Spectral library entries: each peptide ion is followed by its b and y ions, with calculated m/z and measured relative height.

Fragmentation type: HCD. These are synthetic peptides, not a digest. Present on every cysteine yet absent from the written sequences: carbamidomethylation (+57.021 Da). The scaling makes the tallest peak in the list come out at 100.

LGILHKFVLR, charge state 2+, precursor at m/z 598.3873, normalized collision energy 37
171.113=12 "b2"
175.119=82 "y1"
284.197=32 "b3"
288.203=7 "y2"
331.721=1 "y5++"
387.271=11 "y3"
400.250=52 "y6++"
456.793=18 "y7++"
513.335=5 "y8++"
534.340=62 "y4"
541.845=21 "y9++"
662.435=100 "y5"
799.494=90 "y6"
809.503=1 "b7"
908.572=3 "b8"
912.578=37 "y7"
1025.662=1 "y8"
1082.683=7 "y9"

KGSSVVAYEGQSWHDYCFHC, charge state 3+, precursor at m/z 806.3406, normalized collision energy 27
179.048=100 "y1"
316.107=57 "y2"
519.681=14 "y7++"
558.325=14 "b6"
748.777=29 "y11++"
786.270=14 "y5"
816.376=29 "b15++"
894.830=14 "y13++"
901.297=29 "y6"
930.349=29 "y14++"
977.923=29 "b17++"
979.883=43 "y15++"
1029.417=14 "y16++"
1038.356=43 "y7"
1051.457=43 "b18++"
1119.987=14 "b19++"
1144.960=29 "y19++"

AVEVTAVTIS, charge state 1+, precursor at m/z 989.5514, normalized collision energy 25
171.113=3 "b2"
300.155=13 "b3"
399.224=17 "b4"
500.271=35 "b5"
571.309=100 "b6"
670.377=63 "b7"
771.425=34 "b8"
884.509=8 "b9"

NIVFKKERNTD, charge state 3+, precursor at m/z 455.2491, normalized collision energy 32
134.045=9 "y1"
228.134=10 "b2"
235.092=3 "y2"
327.203=2 "b3"
381.691=4 "y6++"
445.738=32 "y7++"
505.237=8 "y4"
519.272=52 "y8++"
568.807=100 "y9++"
625.349=14 "y10++"
634.279=28 "y5"
762.374=39 "y6"
890.469=20 "y7"
1037.537=5 "y8"

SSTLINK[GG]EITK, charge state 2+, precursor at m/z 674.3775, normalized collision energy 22
147.113=16 "y1"
248.160=23 "y2"
276.119=11 "b3"
361.245=9 "y3"
389.203=35 "b4"
480.280=4 "y7++"
490.287=12 "y4"
502.287=21 "b5"
536.822=19 "y8++"
587.346=49 "y9++"
616.330=4 "b6"
630.862=6 "y10++"
732.425=17 "y5"
846.468=100 "y6"
858.468=8 "b7"
959.552=71 "y7"
987.511=6 "b8"
1072.636=23 "y8"
1100.595=13 "b9"
1173.684=6 "y9"
1201.642=10 "b10"

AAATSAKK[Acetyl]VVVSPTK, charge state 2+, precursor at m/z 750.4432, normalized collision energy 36
143.081=43 "b2"
147.113=27 "y1"
214.119=29 "b3"
248.160=25 "y2"
315.166=12 "b4"
345.213=100 "y3"
386.222=6 "b8++"
402.198=5 "b5"
432.245=77 "y4"
435.756=7 "b9++"
473.235=7 "b6"
485.290=4 "b10++"
514.329=9 "y9++"
531.314=22 "y5"
549.848=6 "y10++"
578.340=2 "b12++"
593.364=7 "y11++"
601.330=4 "b7"
630.382=28 "y6"
643.888=15 "y12++"
679.406=17 "y13++"
714.925=9 "y14++"
729.451=29 "y7"
771.436=30 "b8"
870.504=33 "b9"
899.556=37 "y8"
969.573=24 "b10"
1027.651=26 "y9"
1068.641=10 "b11"
1098.688=21 "y10"
1155.673=8 "b12"
1185.720=26 "y11"
1286.768=11 "y12"
1357.805=7 "y13"